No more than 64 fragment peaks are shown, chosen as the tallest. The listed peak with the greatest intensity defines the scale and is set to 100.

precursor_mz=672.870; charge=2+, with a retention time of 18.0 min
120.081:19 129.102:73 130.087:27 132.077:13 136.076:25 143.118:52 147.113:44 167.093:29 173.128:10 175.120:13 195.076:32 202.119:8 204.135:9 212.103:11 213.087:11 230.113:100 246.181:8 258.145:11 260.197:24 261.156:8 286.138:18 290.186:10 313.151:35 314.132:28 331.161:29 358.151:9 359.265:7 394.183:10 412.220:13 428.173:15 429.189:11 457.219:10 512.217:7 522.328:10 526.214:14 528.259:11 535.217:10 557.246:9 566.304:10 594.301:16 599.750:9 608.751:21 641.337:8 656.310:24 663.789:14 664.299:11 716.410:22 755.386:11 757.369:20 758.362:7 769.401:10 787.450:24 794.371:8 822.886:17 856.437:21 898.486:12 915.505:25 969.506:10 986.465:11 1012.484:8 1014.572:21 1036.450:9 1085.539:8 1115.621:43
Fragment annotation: {"147.113": "y1", "260.197": "y2", "359.265": "y3", "522.328": "y4", "716.410": "y5", "787.450": "y6", "915.505": "y7", "1014.572": "y8", "1115.621": "y9", "230.113": "b2", "331.161": "b3", "986.465": "b8", "1085.539": "b9", "129.102": "y1-H2O", "130.087": "y1-NH3", "898.486": "y7-NH3", "212.103": "b2-H2O", "213.087": "b2-NH3", "313.151": "b3-H2O", "314.132": "b3-NH3", "412.220": "b4-H2O", "202.119": "a2", "358.151": "H[Carbamidomethyl]Y internal", "394.183": "QAH[Carbamidomethyl] internal", "429.189": "AH[Carbamidomethyl]Y internal", "457.219": "H[Carbamidomethyl]YV internal", "528.259": "AH[Carbamidomethyl]YV internal", "557.246": "QAH[Carbamidomethyl]Y internal", "136.076": "Y immonium"}
Rank 1: TQTVQAH[Carbamidomethyl]YVLK (confidence 90%)
Modifications: carbamidomethylation on H7; Chemical formula: C60H97N17O18; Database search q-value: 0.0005; From protein: Alpha-2-macroglobulin (A2M, Q7SIH1); Protein's organism: Bos taurus; Measured neutral mass: 1343.725 Da

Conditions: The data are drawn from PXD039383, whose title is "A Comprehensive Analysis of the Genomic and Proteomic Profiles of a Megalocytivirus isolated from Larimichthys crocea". Species of origin: Megalocytivirus sp. The sample: strain: FD201807; material: supernatant of virus-infected cells; genome: OQ475017. The proteins underwent trypsin digestion. Mass spectrometer Q Exactive HF, fragmentation HCD.